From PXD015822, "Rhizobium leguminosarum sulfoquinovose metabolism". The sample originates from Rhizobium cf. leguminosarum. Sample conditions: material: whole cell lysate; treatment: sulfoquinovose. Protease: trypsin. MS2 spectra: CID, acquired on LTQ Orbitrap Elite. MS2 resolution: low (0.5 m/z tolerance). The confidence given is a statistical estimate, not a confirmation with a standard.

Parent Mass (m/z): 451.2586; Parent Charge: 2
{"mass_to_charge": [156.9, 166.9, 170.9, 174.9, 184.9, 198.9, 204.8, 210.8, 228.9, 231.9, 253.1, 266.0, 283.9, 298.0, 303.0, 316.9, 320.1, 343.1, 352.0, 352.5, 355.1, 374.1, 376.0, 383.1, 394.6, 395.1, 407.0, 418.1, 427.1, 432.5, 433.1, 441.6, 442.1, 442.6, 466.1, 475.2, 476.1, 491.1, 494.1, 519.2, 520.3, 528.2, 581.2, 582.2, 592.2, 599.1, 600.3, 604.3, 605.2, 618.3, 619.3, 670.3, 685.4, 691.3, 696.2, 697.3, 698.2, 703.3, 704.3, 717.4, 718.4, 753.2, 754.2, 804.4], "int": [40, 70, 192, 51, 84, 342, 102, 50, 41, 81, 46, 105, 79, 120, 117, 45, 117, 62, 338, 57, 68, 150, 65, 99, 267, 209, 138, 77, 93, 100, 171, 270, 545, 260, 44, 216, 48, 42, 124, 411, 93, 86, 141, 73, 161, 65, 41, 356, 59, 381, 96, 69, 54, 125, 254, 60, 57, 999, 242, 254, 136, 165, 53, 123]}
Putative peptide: VVVETAAGR
How sure: 99%
Mods: none
Chemical formula: C38H68N12O13
Theoretical neutral mass: 900.5029 Da
Precursor error: -0.3 ppm
Matched intensity: 42%
Order taken from the database: none
Matched peaks: 174.9 [y1 +R] | 374.1 [y4 +AAG] | 475.2 [y5 +T] | 604.3 [y6 +E] | 703.3 [y7 +V] | 352.0 [y7(2+)] | 198.9 [b2 +VV] | 298.0 [b3 +V] | 427.1 [b4 +E] | 528.2 [b5 +T] | 599.1 [b6 +A] | 670.3 [b7 +A] | 581.2 [b6-18] | 303.0 [y3 or y6(2+)] | 442.1 [p-18(2+)] | 476.1 [y5 M+1] | 605.2 [y6 M+1] | 704.3 [y7 M+1]